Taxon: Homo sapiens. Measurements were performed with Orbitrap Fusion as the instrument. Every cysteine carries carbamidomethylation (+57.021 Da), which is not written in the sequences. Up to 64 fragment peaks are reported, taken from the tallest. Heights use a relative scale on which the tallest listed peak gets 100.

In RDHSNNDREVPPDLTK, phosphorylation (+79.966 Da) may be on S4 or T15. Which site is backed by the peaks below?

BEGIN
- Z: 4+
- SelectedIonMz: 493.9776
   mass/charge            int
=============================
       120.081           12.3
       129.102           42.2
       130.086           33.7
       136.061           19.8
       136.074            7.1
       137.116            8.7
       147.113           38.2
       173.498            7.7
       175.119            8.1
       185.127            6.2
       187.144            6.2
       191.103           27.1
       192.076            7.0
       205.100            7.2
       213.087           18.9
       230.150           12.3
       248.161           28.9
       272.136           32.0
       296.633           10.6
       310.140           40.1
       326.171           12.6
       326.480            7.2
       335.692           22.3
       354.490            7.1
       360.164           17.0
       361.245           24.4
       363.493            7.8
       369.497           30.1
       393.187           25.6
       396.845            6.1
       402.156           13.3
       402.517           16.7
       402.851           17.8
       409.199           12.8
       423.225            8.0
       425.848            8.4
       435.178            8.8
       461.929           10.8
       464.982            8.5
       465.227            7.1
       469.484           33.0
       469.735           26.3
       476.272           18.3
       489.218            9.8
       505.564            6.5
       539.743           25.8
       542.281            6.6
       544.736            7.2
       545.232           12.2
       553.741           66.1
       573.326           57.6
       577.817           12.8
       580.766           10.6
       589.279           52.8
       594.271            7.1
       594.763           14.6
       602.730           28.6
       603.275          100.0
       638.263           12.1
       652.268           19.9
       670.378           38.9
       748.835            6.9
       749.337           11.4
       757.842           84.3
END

Judged by y2 at 248.161, y5 at 573.326 and y6 at 670.378, the fit is to S4 and not to T15. Result: site S4, RDHS[+79.9663]NNDREVPPDLTK.

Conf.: 99%
Peak identities: b10-H3PO4++ at 603.275 | b13-H3PO4++ at 757.842 | b9-H3PO4++ at 553.741 | y5 at 573.326 | y1-H2O at 129.102 | internal PPD at 310.140 | y6 at 670.378 | y1 at 147.113 | y1-NH3 at 130.086 | prec-H3PO4++++ at 469.484 | b2 at 272.136 | y2 at 248.161 | b9++ at 602.730 | prec-H3PO4++++ 13C at 469.735 | y3 at 361.245 | y6++ at 335.692 | b10++ at 652.268 | internal PD at 213.087 | y4 at 476.272 | b9+++ at 402.156 | b3 at 409.199 | internal EVP at 326.171 | y2-H2O at 230.150 | b5-H3PO4++ at 296.633 | b8-H3PO4++ at 489.218 | b10+++ at 435.178 | internal EVPP at 423.225 | b3++ at 205.100